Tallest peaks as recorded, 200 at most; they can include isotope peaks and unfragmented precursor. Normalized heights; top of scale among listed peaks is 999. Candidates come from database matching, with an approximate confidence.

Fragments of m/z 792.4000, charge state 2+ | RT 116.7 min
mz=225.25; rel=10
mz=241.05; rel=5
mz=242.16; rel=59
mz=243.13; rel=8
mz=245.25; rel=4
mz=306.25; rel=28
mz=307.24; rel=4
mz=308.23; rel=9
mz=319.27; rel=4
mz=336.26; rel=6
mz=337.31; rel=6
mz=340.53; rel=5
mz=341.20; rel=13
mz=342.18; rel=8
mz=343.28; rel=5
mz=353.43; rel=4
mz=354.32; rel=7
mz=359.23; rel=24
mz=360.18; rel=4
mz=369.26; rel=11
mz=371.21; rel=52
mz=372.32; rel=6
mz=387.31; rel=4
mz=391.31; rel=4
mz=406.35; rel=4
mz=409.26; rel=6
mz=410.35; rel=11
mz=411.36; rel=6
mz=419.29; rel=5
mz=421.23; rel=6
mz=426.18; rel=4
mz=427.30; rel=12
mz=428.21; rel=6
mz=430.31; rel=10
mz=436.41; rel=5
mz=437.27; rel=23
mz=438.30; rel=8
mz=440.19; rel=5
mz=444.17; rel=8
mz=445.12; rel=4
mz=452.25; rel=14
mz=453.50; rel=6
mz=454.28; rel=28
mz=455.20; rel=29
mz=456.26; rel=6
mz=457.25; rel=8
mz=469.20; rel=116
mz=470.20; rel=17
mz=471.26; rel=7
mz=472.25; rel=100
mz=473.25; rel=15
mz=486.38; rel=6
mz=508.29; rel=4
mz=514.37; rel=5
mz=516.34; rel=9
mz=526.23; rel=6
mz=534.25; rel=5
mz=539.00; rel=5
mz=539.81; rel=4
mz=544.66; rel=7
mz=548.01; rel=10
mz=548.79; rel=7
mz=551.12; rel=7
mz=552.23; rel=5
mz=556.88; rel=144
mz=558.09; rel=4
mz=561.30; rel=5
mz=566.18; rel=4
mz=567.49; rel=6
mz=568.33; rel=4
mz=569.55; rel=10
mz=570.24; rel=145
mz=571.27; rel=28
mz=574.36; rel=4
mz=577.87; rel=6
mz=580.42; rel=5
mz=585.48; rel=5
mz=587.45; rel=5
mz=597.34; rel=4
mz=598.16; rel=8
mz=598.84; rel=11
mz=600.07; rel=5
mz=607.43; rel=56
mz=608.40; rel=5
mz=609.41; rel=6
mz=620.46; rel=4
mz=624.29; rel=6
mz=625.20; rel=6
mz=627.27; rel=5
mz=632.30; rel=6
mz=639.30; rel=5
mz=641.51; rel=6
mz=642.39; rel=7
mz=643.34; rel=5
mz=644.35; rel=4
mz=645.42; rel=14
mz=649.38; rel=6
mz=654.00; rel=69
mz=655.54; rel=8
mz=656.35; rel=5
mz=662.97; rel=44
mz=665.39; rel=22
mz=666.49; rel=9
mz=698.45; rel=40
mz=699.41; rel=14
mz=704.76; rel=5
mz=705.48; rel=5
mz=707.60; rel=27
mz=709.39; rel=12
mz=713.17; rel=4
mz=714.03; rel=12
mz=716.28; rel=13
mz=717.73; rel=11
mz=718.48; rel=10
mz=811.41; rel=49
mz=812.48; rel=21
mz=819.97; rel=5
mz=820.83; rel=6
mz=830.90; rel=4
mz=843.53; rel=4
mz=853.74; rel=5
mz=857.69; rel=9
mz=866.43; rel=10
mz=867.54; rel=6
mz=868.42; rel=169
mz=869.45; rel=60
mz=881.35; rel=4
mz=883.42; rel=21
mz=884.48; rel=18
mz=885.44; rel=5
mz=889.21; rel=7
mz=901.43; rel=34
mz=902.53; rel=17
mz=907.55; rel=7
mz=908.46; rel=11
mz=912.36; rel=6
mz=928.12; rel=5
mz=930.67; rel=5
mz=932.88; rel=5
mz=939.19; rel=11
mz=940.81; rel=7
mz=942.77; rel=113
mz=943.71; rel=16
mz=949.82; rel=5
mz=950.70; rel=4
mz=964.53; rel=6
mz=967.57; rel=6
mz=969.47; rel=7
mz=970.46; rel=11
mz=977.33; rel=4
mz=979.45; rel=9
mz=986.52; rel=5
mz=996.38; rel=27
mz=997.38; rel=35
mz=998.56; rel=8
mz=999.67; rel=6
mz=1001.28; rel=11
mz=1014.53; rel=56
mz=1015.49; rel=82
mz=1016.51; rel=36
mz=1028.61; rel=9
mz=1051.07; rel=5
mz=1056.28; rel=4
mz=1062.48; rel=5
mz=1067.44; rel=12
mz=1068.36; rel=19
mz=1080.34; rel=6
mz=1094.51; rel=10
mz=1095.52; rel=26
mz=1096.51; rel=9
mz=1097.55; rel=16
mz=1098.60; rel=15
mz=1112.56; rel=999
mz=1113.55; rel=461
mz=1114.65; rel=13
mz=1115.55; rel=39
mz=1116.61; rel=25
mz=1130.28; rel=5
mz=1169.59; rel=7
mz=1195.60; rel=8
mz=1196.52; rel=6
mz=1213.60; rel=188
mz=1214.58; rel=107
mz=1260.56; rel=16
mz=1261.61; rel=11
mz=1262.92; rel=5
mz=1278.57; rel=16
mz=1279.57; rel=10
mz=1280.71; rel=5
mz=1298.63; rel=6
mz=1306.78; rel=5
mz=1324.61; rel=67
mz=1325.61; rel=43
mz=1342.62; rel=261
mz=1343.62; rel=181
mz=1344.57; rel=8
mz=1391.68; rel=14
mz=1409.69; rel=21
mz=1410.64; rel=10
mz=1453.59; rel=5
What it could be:
1) LQETPFGQLTYMR: 99%
Molecular formula: C71H110N18O21S; Precursor error: +2.6 ppm; Intensity explained: 74%; Bonds covered: 11 of 12; Species: Bdellovibrio bacteriovorus; Order not shown by the fragments: L1-Q2
Ions assigned: 242.16: b2 | 306.25: y2 | 371.21: b3 | 372.32: b3 13C | 454.28: b4-H2O | 455.20: b4-NH3 | 456.26: b4-NH3 13C | 469.20: y3 | 470.20: y3 13C | 472.25: b4 | 473.25: b4 13C | 556.88: y9^2 | 570.24: y4 | 571.27: y4 13C | 607.43: y10^2 | 662.97: y11-H2O^2 | 665.39: y5-H2O | 666.49: y5-H2O 13C | 698.45: b6-H2O | 699.41: b6-H2O 13C | 811.41: y6 | 812.48: y6 13C | 868.42: y7 | 869.45: y7 13C | 883.42: b8-H2O | 901.43: b8 | 902.53: b8 13C | 996.38: b9-H2O | 1014.53: b9 | 1015.49: y8 | 1016.51: y8 13C | 1095.52: y9-NH3 | 1096.51: y9-NH3 13C | 1112.56: y9 | 1113.55: y9 13C | 1115.55: b10 | 1116.61: b10 13C | 1213.60: y10 | 1214.58: y10 13C | 1324.61: y11-H2O | 1342.62: y11 | 1343.62: y11 13C | 1409.69: b12 | 1410.64: b12 13C

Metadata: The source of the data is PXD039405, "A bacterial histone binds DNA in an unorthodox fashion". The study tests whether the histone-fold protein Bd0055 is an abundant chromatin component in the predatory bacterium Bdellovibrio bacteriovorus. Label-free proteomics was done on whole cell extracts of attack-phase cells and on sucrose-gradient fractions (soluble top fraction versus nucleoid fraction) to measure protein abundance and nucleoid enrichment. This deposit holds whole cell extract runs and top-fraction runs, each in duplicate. Recorded for this sample: organism: Bdellovibrio bacteriovorus; material: cells; extract: sucrose gradient top fraction (soluble cytosolic proteins); method: LTQ Orbitrap Velos, CID, 120 min stepped gradient. Digestion: trypsin. Fragmented using CID. MS2 resolution: low (0.5 m/z tolerance).